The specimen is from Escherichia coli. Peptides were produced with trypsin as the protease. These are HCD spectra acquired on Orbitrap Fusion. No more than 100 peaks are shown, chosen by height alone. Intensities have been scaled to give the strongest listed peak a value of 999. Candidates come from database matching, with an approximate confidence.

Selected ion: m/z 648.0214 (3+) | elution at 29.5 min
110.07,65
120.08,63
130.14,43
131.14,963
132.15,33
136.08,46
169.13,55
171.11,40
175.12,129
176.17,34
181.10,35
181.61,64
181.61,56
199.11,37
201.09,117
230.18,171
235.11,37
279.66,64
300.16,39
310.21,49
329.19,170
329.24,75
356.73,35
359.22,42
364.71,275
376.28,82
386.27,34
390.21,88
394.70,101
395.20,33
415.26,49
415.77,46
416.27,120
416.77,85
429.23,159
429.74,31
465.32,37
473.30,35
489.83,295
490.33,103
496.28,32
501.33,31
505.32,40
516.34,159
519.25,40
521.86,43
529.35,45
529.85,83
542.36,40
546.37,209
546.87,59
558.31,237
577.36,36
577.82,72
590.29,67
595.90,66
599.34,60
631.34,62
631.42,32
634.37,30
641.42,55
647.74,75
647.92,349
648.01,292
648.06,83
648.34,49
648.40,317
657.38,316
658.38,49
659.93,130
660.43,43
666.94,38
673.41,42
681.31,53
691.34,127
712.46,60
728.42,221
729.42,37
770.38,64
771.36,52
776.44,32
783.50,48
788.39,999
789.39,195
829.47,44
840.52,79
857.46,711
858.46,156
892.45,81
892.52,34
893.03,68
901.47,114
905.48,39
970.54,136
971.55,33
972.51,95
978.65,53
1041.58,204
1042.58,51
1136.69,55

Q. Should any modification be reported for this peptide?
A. Yes. Modification(s): a TMT 6/10/11-plex tag on the N-terminus.

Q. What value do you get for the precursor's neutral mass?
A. The m/z less the proton mass (1.00728), all multiplied by 3, is 1941.042 Da.

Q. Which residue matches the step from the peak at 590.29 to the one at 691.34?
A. The two peaks differ by 101.05; this matches threonine (T), residue mass 101.05.

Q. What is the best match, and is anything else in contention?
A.
- (tmt)-EAQVAELAIPTAESQR	confident

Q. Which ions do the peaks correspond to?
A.
130.14  reporter ion
131.14  reporter ion
132.15  reporter ion 13C
171.11  internal-VA
175.12  y(1)
181.10  internal-PT-18
199.11  internal-PT
201.09  internal-AE
300.16  internal-VAE
359.22  b(1)
390.21  y(3)
394.70  y(7)(2+)
395.20  y(7)(2+) 13C
519.25  y(4)
558.31  b(3)
590.29  y(5)
657.38  b(4)
658.38  b(4) 13C
691.34  y(6)
728.42  b(5)
729.42  b(5) 13C
770.38  y(7)-18
771.36  y(7)-17
788.39  y(7)
789.39  y(7) 13C
857.46  b(6)
858.46  b(6) 13C
901.47  y(8)
970.54  b(7)
971.55  b(7) 13C
972.51  y(9)
1041.58  b(8)
1042.58  b(8) 13C

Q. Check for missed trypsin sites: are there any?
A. None.

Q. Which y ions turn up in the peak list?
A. y1, y3, y4, y5, y6, y7, y8 and y9.

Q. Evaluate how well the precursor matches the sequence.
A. theoretical_mz=648.0196; error=+2.8 ppm.